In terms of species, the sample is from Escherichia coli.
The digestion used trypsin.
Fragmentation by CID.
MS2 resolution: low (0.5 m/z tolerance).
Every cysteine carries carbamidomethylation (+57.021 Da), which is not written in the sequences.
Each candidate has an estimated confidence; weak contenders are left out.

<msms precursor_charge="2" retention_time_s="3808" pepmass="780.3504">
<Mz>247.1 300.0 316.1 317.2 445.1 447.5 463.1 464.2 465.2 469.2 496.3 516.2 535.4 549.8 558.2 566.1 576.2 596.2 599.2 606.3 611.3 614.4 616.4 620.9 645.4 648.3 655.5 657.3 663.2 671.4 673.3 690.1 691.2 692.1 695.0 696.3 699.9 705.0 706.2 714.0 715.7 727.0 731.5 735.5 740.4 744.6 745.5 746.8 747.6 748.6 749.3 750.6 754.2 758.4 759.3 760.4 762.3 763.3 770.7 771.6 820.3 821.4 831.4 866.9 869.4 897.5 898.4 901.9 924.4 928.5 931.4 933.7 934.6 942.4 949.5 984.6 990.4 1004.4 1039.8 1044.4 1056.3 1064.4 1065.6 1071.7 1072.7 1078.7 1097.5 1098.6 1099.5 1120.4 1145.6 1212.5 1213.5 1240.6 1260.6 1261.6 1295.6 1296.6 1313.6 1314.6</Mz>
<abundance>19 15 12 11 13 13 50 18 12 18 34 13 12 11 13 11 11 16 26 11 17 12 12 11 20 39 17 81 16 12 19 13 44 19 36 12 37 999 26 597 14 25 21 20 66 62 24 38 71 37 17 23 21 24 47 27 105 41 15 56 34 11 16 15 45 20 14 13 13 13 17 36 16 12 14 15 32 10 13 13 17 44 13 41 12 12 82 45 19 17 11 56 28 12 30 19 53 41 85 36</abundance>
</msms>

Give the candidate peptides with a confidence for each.
VAEPVDEEDLDTID
ID confidence: high
Next best: none found

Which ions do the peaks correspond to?
463.1 y4 | 464.2 y4 iso1 | 496.3 b5 | 691.2 y6 | 692.1 y6 iso1 | 740.4 b7 | 820.3 y7 | 821.4 y7 iso1 | 869.4 b8 | 1064.4 y9 | 1065.6 y9 iso1 | 1097.5 b10 | 1098.6 b10 iso1 | 1212.5 b11 | 1213.5 b11 iso1 | 1260.6 y11 | 1261.6 y11 iso1 | 1295.6 b12-H2O | 1296.6 b12-H2O iso1 | 1313.6 b12 | 1314.6 b12 iso1

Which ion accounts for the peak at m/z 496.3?
The annotation at m/z 496.3 is b5, which stands for the first 5 residues (VAEPV), charge 1+.